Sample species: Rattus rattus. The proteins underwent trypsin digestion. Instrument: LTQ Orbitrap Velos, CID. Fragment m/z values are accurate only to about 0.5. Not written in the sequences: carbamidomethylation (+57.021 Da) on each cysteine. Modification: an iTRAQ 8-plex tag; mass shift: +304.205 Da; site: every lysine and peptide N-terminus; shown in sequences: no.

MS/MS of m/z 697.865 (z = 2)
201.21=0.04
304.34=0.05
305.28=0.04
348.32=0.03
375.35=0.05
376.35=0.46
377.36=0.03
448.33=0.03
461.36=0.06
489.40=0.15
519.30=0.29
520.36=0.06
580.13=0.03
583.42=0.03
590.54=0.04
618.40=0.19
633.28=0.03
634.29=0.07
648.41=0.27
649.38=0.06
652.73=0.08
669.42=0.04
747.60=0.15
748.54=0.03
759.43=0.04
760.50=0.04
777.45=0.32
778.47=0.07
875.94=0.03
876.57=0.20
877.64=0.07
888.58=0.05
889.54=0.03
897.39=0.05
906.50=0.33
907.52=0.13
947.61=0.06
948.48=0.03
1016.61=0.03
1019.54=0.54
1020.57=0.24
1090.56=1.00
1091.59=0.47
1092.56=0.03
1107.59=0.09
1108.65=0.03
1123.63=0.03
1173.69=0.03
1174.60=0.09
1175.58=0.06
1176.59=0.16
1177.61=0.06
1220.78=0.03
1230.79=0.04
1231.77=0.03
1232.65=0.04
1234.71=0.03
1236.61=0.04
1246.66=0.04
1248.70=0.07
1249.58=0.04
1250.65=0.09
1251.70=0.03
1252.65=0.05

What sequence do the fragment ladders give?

Precursor at m/z 697.865 and 2+, hence neutral mass 1393.715 Da.

y series, C-terminal residue first, counted from water plus a proton (19.018):
y(n) 448.33: +429.31 = an unresolved gap
y(n) 519.30: +70.97 = A
y(n) 648.41: +129.11 = E
y(n) 777.45: +129.04 = E
y(n) 906.50: +129.05 = E
y(n) 1019.54: +113.04 = L/I
Remaining mass between the last y ion and MH+: 375.18 = A with the terminal +304.21

b ladder, starting at 1.007 for a proton, read from the N-terminus:
b1 376.35: +375.34 = A with the terminal +304.21
b2 489.40: +113.05 = L/I
b3 618.40: +129.00 = E
b4 747.60: +129.20 = E
b5 876.57: +128.97 = E
b6 947.61: +71.04 = A
b7 1107.59: +159.98 = C(+57.02)
b8 1220.78: +113.19 = L/I
Between the last b ion and the whole peptide (MH+ - H2O): 155.93 = R

This spectrum was matched to ALEEEACLR, which has a computed mass of 1393.718 Da. The mass differences alone cannot distinguish L from I.

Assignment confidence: confident, 99%
Peak annotations:
348.32 a1
376.35 b1
377.36 b1 M+1
448.33 y3
461.36 a2
489.40 b2
519.30 y4
520.36 y4 M+1
590.54 a3
618.40 b3
648.41 y5
649.38 y5 M+1
747.60 b4
748.54 b4 M+1
759.43 y6-H2O
777.45 y6
778.47 y6 M+1
876.57 b5
877.64 b5 M+1
906.50 y7
907.52 y7 M+1
947.61 b6
948.48 b6 M+1
1019.54 y8
1020.57 y8 M+1
1107.59 b7
1108.65 b7 M+1
1220.78 b8